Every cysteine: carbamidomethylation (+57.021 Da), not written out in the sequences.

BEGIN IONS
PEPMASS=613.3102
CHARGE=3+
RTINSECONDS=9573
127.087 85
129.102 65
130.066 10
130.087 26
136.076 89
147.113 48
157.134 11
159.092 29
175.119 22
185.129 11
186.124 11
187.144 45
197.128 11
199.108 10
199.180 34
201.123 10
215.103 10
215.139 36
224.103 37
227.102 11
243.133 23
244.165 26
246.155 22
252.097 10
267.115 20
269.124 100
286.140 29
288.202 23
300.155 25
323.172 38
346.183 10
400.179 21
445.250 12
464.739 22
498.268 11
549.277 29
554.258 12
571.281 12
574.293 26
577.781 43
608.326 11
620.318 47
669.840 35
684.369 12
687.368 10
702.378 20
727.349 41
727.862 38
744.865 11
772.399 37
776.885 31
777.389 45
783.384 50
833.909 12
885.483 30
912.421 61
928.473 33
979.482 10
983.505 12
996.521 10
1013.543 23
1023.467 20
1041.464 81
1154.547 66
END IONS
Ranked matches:
* [Carbamyl]-KNVDAILEEYANCKK: firm, 99%
Bonds covered: 12 of 14 | Organism: Homo sapiens | Precursor neutral mass: 1836.909 Da | Residues the ladder does not order: N12-K14
Fragment assignments: 129.102 is y1-H2O | 130.087 is y1-NH3 | 136.076 is Imm-Y | 147.113 is y1 | 157.134 is internal AI-CO | 185.129 is internal AI | 215.103 is internal VD | 215.139 is internal LE-CO | 243.133 is internal LE | 269.124 is b2-NH3 | 286.140 is b5^2 | 300.155 is internal DAI | 400.179 is internal NVDA | 549.277 is y4 | 554.258 is b5-NH3 | 571.281 is b5 | 577.781 is y9^2 | 620.318 is y5 | 669.840 is y11^2 | 684.369 is b6 | 727.349 is y12^2 | 776.885 is y13^2 | 777.389 is y13^2 M+1 | 783.384 is y6 | 833.909 is y14^2 | 912.421 is y7 | 1023.467 is y8-H2O | 1041.464 is y8 | 1154.547 is y9

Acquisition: The sample is from Homo sapiens. For digestion, trypsin was used. Peptides were fragmented with HCD.